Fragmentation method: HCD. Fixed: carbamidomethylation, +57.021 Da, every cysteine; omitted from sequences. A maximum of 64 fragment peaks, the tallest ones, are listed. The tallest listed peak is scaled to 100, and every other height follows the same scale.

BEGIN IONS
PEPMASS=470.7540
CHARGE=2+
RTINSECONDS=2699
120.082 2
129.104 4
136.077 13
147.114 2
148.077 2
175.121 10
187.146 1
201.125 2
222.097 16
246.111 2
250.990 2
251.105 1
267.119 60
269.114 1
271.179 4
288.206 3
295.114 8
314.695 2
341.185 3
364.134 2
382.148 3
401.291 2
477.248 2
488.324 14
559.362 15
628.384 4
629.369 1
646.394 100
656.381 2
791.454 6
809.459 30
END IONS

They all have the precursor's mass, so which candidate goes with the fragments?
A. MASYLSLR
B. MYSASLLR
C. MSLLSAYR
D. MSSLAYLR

Candidate B: MYSASLLR. Number of matched b and y ions: 4 for A, 9 for B, 2 for C and 3 for D.

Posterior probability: 0.99
Annotated peaks: 136.08: Y immonium, 175.12: y1, 201.13: internal SL, 246.11: internal SAS, 251.11: internal YS, 267.12: a2, 271.18: y2-NH3, 288.21: y2, 295.11: b2, 314.70: y6-H2O²⁺, 364.13: b3-H2O, 382.15: b3, 401.29: y3, 488.32: y4, 559.36: y5, 628.38: y6-H2O, 629.37: y6-NH3, 646.39: y6, 791.45: y7-H2O, 809.46: y7